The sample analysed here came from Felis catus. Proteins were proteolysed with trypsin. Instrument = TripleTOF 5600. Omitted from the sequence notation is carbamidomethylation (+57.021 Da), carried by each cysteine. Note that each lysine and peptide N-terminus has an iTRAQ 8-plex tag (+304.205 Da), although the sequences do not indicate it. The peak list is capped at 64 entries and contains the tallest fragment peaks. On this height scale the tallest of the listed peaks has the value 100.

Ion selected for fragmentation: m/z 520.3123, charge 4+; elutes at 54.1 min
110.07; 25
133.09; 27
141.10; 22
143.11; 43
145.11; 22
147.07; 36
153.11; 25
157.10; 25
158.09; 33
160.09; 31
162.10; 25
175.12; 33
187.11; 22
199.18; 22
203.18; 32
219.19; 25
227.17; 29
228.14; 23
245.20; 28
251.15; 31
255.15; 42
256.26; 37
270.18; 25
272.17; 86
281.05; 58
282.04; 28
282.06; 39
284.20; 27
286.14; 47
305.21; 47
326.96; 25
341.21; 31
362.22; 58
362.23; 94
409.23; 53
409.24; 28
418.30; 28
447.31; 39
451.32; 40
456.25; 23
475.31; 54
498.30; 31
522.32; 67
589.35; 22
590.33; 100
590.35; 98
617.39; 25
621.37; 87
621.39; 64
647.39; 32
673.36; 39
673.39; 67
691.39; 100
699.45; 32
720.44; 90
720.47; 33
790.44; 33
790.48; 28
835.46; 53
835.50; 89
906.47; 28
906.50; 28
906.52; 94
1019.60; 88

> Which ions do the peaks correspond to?
* 175.12 = y1
* 272.17 = y2
* 409.23 = y3
* 522.32 = y4
* 621.39 = y5
* 720.44 = y6
* 835.46 = y7
* 906.52 = y8
* 1019.60 = y9
* 362.23 = b1
* 590.35 = b3
* 691.39 = b4
* 409.24 = y7-H2O²⁺
* 673.39 = b4-H2O
* 447.31 = a2
* 270.18 = internal VGL
* 284.20 = internal GLL
* 286.14 = internal ADV
* 110.07 = immonium H

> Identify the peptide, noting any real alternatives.
1) GLDTVVGLLADVVLHPR (99%)

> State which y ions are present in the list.
y1, y2, y3, y4, y5, y6, y7, y8 and y9.

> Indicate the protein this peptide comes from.
Alpha-MPP (PMPCA, A0ABI8A4T2), residues 161 to 177.